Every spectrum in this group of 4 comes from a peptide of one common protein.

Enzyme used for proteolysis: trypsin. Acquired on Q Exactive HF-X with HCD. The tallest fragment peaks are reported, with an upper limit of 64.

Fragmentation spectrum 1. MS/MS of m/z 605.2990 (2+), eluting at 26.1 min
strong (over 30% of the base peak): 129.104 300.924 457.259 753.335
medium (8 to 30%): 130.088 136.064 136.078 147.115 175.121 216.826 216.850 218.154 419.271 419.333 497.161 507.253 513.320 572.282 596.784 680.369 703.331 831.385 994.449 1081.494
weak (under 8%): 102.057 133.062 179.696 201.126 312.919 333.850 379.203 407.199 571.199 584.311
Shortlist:
1. KSYQMDPANR, very high, 99%
Annotation: [(136.078, "imm(Y)"), (175.121, "y1"), (379.203, "b3"), (407.199, "y7-H2O++"), (457.259, "y4"), (507.253, "b4"), (572.282, "y5"), (596.784, "prec-NH3++"), (703.331, "y6"), (753.335, "b6"), (831.385, "y7"), (994.449, "y8"), (1081.494, "y9")]

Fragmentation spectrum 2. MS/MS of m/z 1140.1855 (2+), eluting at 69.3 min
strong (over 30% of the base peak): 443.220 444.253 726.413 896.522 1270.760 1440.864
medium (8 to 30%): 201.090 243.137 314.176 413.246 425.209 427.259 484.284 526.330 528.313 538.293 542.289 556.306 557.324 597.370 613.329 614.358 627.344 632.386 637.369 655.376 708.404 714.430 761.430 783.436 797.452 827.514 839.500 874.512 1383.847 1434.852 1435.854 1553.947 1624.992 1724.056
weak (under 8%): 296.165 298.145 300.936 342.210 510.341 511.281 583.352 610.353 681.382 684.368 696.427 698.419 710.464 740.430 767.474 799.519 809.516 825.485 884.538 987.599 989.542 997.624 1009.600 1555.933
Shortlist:
1. ELAEIVALGIPSVILFGLPAEK, very high, 99%
Annotation: [(201.090, "int(AE)"), (243.137, "b2"), (296.165, "b3-H2O"), (298.145, "int(PAE)"), (314.176, "b3"), (342.210, "int(EIV)"), (413.246, "int(AEIV)"), (425.209, "b4-H2O"), (427.259, "int(LAEI)"), (443.220, "b4"), (444.253, "y4"), (528.313, "a5"), (538.293, "b5-H2O"), (556.306, "b5"), (614.358, "y6"), (637.369, "b6-H2O"), (655.376, "b6"), (698.419, "a7"), (708.404, "b7-H2O"), (726.413, "b7"), (761.430, "y7"), (839.500, "b8"), (874.512, "y8"), (896.522, "b9"), (987.599, "y9"), (1009.600, "b10"), (1270.760, "y12"), (1383.847, "y13"), (1440.864, "y14"), (1553.947, "y15"), (1624.992, "y16"), (1724.056, "y17")]

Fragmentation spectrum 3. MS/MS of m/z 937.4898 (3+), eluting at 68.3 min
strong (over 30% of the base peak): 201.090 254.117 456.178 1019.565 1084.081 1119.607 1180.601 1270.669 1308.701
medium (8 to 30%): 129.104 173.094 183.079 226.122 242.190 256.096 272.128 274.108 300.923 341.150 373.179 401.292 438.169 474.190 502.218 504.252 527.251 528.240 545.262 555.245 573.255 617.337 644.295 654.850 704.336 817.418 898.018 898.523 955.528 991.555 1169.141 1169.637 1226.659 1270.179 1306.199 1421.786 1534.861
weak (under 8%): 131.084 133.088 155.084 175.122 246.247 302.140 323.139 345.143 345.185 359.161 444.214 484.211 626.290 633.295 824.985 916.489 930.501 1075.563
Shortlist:
1. EAASDVAEGADFLIIKPAMAYMDIIR, very high, 99%
Annotation: [(173.094, "a2"), (175.122, "y1"), (183.079, "b2-H2O"), (201.090, "b2"), (242.190, "int(IK)"), (254.117, "b3-H2O"), (256.096, "int(ASD-H2O)"), (272.128, "b3"), (274.108, "int(ASD)"), (302.140, "int(SDV)"), (341.150, "b4-H2O"), (345.143, "int(AASD)"), (359.161, "b4"), (373.179, "int(ASDV)"), (401.292, "y3"), (456.178, "b5-H2O"), (474.190, "b5"), (545.262, "a6"), (555.245, "b6-H2O"), (573.255, "b6"), (626.290, "b7-H2O"), (644.295, "b7"), (654.850, "y11++"), (898.018, "y15++"), (898.523, "y15++ 13C"), (955.528, "y16++"), (1019.565, "y18++"), (1075.563, "y19-NH3++"), (1084.081, "y19++"), (1119.607, "y20++"), (1169.141, "y21++"), (1169.637, "y21++ 13C"), (1180.601, "y10"), (1226.659, "y22++"), (1270.179, "y23++"), (1308.701, "y11"), (1421.786, "y12"), (1534.861, "y13")]

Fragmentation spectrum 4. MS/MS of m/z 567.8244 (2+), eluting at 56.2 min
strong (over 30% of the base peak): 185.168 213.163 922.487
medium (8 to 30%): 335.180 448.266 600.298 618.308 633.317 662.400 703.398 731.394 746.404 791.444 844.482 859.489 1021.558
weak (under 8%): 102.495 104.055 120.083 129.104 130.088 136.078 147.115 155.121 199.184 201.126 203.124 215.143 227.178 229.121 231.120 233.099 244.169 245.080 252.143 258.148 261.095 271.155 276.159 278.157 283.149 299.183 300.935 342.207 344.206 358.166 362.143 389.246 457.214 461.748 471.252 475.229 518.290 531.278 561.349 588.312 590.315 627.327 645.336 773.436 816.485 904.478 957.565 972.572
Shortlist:
1. IVMETLLGMK, very high, 99%
Annotation: [(104.055, "imm(M)"), (129.104, "y1-H2O"), (130.088, "y1-NH3"), (147.115, "y1"), (185.168, "a2"), (199.184, "int(LL-CO)"), (203.124, "int(VM-CO)"), (213.163, "b2"), (215.143, "int(TL)"), (227.178, "int(LL)"), (231.120, "int(VM)"), (233.099, "int(ME-CO)"), (261.095, "int(ME)"), (278.157, "y2"), (335.180, "y3"), (344.206, "b3"), (362.143, "int(MET)"), (448.266, "y4"), (461.748, "y8++"), (475.229, "int(METL)"), (561.349, "y5"), (662.400, "y6"), (773.436, "y7-H2O"), (791.444, "y7"), (904.478, "y8-H2O"), (922.487, "y8"), (1021.558, "y9")]

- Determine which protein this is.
  Delta-aminolevulinic acid dehydratase (hemB, A0A291KIZ4, Brochothrix thermosphacta).

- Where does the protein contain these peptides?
  ELAEIVALGIPSVILFGLPAEK (69-90), KSYQMDPANR (223-232), EAASDVAEGADFLIIKPAMAYMDIIR (238-263), IVMETLLGMK (299-308).

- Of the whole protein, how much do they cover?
  21% coverage, from 68 of 330 residues.